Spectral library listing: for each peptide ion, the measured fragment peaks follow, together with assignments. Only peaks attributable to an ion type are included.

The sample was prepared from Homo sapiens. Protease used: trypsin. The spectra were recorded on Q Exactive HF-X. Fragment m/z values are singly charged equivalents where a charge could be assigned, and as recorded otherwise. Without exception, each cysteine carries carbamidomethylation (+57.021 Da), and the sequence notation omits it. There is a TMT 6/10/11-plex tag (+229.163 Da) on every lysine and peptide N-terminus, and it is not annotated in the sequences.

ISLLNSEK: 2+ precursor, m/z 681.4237
m=1361.836 i=955 (prec)
m=1019.595 i=129 (y7)
m=986.571 i=25 (b7)
m=932.562 i=36 (y6)
m=857.531 i=25 (b6)
m=819.479 i=80 (y5)
m=770.498 i=48 (b5)
m=706.394 i=108 (y4)
m=656.456 i=66 (b4)
m=592.351 i=77 (y3)
m=543.371 i=108 (b3)
m=525.362 i=24 (b3-H2O)
m=515.376 i=41 (a3)
m=505.319 i=37 (y2)
m=430.286 i=122 (b2)
m=376.276 i=355 (y1)
m=343.254 i=120 (b1)
m=315.259 i=132 (a1)
m=230.170 i=999 (tag ion)
m=102.055 i=28 (imm(E))
Certainty: firm, 99%

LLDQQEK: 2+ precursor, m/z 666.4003
m=1331.792 i=999 (prec)
m=989.548 i=81 (y6)
m=956.524 i=37 (b6)
m=876.462 i=63 (y5)
m=827.484 i=28 (b5)
m=799.489 i=15 (a5)
m=761.436 i=114 (y4)
m=744.409 i=37 (y4-NH3)
m=699.423 i=33 (b4)
m=657.889 i=34 (prec-NH3++)
m=633.376 i=45 (y3)
m=571.365 i=202 (b3)
m=505.319 i=49 (y2)
m=456.338 i=63 (b2)
m=428.343 i=16 (a2)
m=376.275 i=212 (y1)
m=343.254 i=169 (b1)
m=315.259 i=93 (a1)
m=230.170 i=628 (tag ion)
m=101.071 i=20 (imm(Q))
Certainty: firm, 99%

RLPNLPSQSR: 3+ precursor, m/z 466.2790
m=1396.819 i=999 (prec)
m=1135.679 i=80 (b8)
m=1107.686 i=77 (a8)
m=1007.620 i=128 (b7)
m=989.608 i=68 (b7-H2O)
m=979.626 i=71 (a7)
m=898.475 i=77 (y8)
m=823.536 i=154 (b5)
m=795.541 i=351 (a5)
m=710.452 i=310 (b4)
m=693.425 i=246 (b4-NH3)
m=687.379 i=53 (y6)
m=682.456 i=185 (a4)
m=574.294 i=752 (y5)
m=482.329 i=316 (b2-NH3)
m=477.242 i=195 (y4)
m=245.125 i=64 (y2-NH3)
m=230.170 i=300 (tag ion)
m=193.639 i=103 (b1++)
m=175.119 i=309 (y1)
m=158.093 i=110 (y1-NH3)
m=112.087 i=62 (imm(R-NH3))
m=101.071 i=155 (imm(Q))
Certainty: firm, 99%